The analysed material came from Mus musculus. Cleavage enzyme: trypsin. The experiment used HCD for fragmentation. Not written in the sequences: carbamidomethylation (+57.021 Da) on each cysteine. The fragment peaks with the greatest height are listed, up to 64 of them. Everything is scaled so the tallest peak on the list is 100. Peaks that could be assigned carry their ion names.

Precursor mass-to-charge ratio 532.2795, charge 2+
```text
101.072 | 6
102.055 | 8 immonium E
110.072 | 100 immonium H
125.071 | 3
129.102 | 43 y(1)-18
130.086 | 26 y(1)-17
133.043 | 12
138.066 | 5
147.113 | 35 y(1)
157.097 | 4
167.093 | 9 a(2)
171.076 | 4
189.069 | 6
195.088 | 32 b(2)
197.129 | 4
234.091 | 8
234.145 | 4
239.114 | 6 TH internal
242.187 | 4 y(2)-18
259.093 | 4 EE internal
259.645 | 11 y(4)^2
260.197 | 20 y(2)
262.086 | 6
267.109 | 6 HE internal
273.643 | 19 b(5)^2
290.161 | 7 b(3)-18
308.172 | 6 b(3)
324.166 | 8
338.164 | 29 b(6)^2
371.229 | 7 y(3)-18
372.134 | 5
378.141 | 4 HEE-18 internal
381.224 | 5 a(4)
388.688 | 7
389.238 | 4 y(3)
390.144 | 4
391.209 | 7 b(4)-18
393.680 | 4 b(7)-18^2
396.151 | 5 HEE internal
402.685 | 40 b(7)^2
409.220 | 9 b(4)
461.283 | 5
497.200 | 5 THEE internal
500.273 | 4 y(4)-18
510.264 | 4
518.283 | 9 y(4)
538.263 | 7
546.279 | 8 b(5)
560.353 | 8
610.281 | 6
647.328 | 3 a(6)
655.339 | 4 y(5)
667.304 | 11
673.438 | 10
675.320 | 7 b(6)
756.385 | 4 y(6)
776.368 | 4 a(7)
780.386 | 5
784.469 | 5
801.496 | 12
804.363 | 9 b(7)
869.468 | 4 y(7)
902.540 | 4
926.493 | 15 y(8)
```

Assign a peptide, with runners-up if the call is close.
HGLTHEELK
Reliability: firm, 99%
Close rivals: none

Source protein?
Thyroid hormone receptor-associated protein 3 (Thrap3, Q569Z6), residues 686 to 694.

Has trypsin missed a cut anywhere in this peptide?
It has none.

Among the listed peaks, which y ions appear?
y1, y2, y3, y4, y5, y6, y7 and y8.

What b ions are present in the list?
b2, b3, b4, b5, b6 and b7.